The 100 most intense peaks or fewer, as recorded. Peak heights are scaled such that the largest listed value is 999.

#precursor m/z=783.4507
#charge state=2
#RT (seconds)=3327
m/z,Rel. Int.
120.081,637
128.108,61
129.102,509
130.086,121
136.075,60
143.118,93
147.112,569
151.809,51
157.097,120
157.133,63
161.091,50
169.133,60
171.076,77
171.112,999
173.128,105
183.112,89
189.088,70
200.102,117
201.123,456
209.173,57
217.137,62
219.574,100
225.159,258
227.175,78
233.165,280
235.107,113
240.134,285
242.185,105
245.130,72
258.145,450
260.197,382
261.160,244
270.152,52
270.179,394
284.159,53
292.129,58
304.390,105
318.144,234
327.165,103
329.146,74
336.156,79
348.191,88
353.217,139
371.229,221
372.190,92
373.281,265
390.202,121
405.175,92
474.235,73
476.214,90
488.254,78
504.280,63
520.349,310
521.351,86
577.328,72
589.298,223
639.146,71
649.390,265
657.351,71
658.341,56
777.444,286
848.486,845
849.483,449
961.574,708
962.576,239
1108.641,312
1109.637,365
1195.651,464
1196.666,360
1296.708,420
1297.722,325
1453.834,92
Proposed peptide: IGVTSFLAQEFLLK
P(correct): 99%
Molecular formula: C75H120N16O20; Monoisotopic mass: 1564.8865 Da; Error: +0.2 ppm; Backbone bonds with an ion: 12 of 13; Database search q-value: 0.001; From protein: Uncharacterized protein (PCOR1329_LOCUS52153, A0ABN9UY06); Position in protein: 243-256
Identified fragments: 147.112 y1, 260.197 y2, 373.281 y3, 520.349 y4, 649.390 y5, 777.444 y6, 848.486 y7, 961.574 y8, 1108.641 y9, 1296.708 y11, 171.112 b2, 270.179 b3, 371.229 b4, 129.102 y1-H2O, 130.086 y1-NH3, 353.217 b4-H2O, 143.118 a2, 242.185 a3, 157.097 internal GV, 161.091 internal TS-CO, 171.076 internal TS-H2O, 173.128 internal VT-CO, 183.112 internal VT-H2O, 189.088 internal TS, 200.102 internal AQ, 201.123 internal VT, 227.175 internal LL, 233.165 internal FL-CO, 235.107 internal SF, 240.134 internal GVT-H2O, 258.145 internal GVT, 261.160 internal FL, 318.144 internal TSF-H2O, 329.146 internal AQE, 336.156 internal TSF, 348.191 internal SFL, 372.190 internal EFL-H2O, 390.202 internal EFL, 405.175 internal QEF, 476.214 internal AQEF, 120.081 Imm-F, 521.351 y4 13C, 849.483 y7 13C, 962.576 y8 13C, 1109.637 y9 13C, 1297.722 y11 13C

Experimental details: The biological material was derived from Prorocentrum donghaiense. Experimental condition: material: cells (field phytoplankton); setting: coastal sea, dinoflagellate bloom area; extract: tryptic peptides, high-pH reversed-phase fraction. Digest: trypsin. The measurements used Q Exactive HF as the mass spectrometer and HCD for fragmentation.